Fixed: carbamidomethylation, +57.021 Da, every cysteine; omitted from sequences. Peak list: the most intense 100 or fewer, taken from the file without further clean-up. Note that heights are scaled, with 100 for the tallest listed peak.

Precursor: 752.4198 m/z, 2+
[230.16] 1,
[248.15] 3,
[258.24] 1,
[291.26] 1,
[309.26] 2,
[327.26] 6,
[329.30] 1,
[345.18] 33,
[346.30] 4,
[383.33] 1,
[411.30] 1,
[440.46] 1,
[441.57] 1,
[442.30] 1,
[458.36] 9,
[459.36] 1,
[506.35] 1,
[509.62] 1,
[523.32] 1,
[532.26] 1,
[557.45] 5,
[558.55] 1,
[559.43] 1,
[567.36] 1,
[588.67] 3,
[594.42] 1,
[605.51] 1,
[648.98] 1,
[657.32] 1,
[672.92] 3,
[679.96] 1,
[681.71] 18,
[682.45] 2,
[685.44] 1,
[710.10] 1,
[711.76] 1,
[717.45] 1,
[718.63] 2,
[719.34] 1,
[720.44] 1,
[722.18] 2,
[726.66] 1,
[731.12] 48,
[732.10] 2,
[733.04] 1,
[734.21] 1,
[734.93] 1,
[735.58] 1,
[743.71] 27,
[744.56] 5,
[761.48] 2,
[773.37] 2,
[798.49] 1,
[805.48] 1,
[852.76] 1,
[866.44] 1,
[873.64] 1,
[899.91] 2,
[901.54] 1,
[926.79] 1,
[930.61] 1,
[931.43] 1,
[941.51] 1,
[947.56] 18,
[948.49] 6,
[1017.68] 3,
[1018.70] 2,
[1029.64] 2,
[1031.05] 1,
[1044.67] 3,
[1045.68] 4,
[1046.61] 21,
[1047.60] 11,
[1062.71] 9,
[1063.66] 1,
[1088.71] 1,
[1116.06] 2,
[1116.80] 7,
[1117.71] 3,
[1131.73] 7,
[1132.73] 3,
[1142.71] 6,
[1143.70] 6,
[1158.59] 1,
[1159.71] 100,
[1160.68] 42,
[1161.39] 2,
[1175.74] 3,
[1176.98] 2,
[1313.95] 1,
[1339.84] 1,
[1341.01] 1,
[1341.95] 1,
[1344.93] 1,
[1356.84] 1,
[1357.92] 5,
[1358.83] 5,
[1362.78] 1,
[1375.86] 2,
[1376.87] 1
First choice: [Carbamyl]-VWIYRGEVLPTK
Confidence: 90%
Mods: carbamylation on the N-terminus | Chemical formula: C71H110N18O18 | Explained intensity: 70% | Bond coverage: 8 of 11 | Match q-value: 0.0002
Fragment matches: b9 = 1159.71, b9 isotope = 1160.68, y3 = 345.18, precursor-H2O^2 = 743.71, b8 = 1046.61, y11^2 = 681.71, b7 = 947.56, b8 isotope = 1047.60, y9 = 1062.71, y4 = 458.36, a9 = 1131.73, y3-H2O = 327.26, b7 isotope = 948.49, b9-NH3 = 1142.71, y5 = 557.45, b11 = 1357.92, b11 isotope = 1358.83, y9-NH3 = 1045.68, y9-H2O = 1044.67, y2 = 248.15, y10^2 = 588.67, y10 = 1175.74, y9 isotope = 1063.66, y5 isotope = 558.55, y4 isotope = 459.36

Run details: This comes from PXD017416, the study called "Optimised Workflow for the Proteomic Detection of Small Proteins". Derived from Bacillus subtilis subsp. subtilis str. 168. Sample details: strain: 168 trp+; material: cells; extract: Lys-C digest; method: LTQ Orbitrap Elite, CID. The spectra were recorded with CID fragmentation. Expect fragment mass errors of up to 0.5 m/z.